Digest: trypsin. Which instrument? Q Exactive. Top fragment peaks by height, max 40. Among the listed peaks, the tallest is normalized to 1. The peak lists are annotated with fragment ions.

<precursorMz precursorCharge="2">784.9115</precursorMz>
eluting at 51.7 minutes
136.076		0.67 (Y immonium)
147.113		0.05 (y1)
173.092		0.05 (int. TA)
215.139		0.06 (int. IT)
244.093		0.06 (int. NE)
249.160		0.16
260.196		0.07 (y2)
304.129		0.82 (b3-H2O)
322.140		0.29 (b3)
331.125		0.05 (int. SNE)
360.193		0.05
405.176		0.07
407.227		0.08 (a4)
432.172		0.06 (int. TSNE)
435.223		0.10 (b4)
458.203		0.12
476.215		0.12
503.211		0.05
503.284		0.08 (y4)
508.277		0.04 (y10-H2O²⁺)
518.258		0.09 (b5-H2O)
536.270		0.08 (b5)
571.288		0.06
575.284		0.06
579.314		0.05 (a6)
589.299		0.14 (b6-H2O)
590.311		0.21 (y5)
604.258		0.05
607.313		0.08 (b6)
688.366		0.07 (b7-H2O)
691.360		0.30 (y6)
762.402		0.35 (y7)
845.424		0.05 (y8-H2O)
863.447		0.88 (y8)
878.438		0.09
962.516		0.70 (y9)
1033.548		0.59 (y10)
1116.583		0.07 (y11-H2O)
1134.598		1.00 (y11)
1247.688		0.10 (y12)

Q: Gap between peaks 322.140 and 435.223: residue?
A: Taking the difference yields 113.083, in agreement with leucine or isoleucine (L/I), residue mass 113.084.

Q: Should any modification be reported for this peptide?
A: No, none to report.

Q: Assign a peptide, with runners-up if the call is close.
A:
1. GTYITAVTATSNEIK: 99%

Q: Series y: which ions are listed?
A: y1, y2, y4, y5, y6, y7, y8, y9, y10, y11 and y12.

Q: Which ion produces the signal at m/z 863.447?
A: m/z 863.447 is identified as y8, representing the last 8 residues (TATSNEIK), charge 1+.